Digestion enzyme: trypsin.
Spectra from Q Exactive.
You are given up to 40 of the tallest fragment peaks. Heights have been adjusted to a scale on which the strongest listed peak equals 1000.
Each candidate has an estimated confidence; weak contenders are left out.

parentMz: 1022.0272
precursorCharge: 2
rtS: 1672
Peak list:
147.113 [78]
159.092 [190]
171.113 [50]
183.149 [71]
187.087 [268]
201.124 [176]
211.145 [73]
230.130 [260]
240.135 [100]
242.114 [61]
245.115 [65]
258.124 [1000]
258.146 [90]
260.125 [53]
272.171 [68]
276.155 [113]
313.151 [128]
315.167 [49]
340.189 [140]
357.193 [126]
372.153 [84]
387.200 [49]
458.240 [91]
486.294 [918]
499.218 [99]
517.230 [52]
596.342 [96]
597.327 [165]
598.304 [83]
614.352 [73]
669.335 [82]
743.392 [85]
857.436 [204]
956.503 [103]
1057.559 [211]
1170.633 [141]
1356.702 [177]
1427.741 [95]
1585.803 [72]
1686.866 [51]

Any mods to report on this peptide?
The answer is no.

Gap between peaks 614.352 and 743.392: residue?
A difference of 129.040 is observed; it matches glutamate (E), residue mass 129.043.

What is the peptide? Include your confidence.
AWVTGTAGEITVNEQPLEK - near certain

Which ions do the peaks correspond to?
147.11 [y1+], 159.09 [Imm-W], 183.15 [int PL-CO], 201.12 [int VT], 211.15 [int PL], 230.13 [a2+], 242.11 [int TGT-H2O], 258.12 [b2+], 258.15 [y2-H2O+], 260.13 [int TGT], 276.16 [y2+], 315.17 [int TVN], 340.19 [int PLE], 357.19 [b3+], 372.15 [int NEQ], 387.20 [int WVT], 458.24 [b4+], 486.29 [y4+], 596.34 [y5-H2O+], 597.33 [y5-NH3+], 598.30 [b6-H2O+], 614.35 [y5+], 669.34 [b7-H2O+], 743.39 [y6+], 857.44 [y7+], 956.50 [y8+], 1057.56 [y9+], 1170.63 [y10+], 1356.70 [y12+], 1427.74 [y13+], 1585.80 [y15+], 1686.87 [y16+]